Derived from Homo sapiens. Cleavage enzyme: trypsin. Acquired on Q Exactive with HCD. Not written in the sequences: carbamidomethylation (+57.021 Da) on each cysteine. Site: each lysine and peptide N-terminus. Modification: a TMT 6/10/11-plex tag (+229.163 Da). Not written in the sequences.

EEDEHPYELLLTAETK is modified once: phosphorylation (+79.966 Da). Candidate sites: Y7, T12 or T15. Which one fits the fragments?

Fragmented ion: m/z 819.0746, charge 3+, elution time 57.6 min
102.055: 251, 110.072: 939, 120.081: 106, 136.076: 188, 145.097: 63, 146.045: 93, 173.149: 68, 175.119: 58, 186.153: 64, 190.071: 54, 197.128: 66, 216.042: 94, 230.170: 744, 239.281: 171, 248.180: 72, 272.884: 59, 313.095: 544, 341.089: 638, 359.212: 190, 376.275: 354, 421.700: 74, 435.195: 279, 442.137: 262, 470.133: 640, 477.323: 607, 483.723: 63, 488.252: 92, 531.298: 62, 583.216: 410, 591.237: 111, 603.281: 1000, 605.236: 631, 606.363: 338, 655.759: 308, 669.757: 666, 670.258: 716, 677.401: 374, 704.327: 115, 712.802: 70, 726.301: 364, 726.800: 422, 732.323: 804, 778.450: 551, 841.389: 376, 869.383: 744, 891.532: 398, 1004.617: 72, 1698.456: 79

The residue carrying it is Y7: EEDEHPY(ph)ELLLTAETK. The observation of b7++ at 605.236, b8++ at 669.757 and y5 at 778.450 is consistent with Y7 and inconsistent with T12. What is seen for y2 at 477.323, b7++ at 605.236 and b8++ at 669.757 fits Y7 and does not fit T15.

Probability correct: 0.99
Fragment matches:
m/z 102.06: imm. E
m/z 110.07: imm. H
m/z 136.08: imm. Y
m/z 216.04: imm. Y(ph)
m/z 230.17: intact tag
m/z 313.10: int. PY(ph)-CO
m/z 341.09: int. PY(ph)
m/z 359.21: b1
m/z 376.28: y1
m/z 435.20: b5++
m/z 470.13: int. PY(ph)E
m/z 477.32: y2
m/z 483.72: b6++
m/z 488.25: b2
m/z 583.22: int. PY(ph)EL
m/z 603.28: b3
m/z 605.24: b7++
m/z 606.36: y3
m/z 669.76: b8++
m/z 670.26: b8++ 13C
m/z 677.40: y4
m/z 704.33: a4
m/z 726.30: b9++
m/z 726.80: b9++ 13C
m/z 732.32: b4
m/z 778.45: y5
m/z 841.39: a5
m/z 869.38: b5
m/z 891.53: y6
m/z 1004.62: y7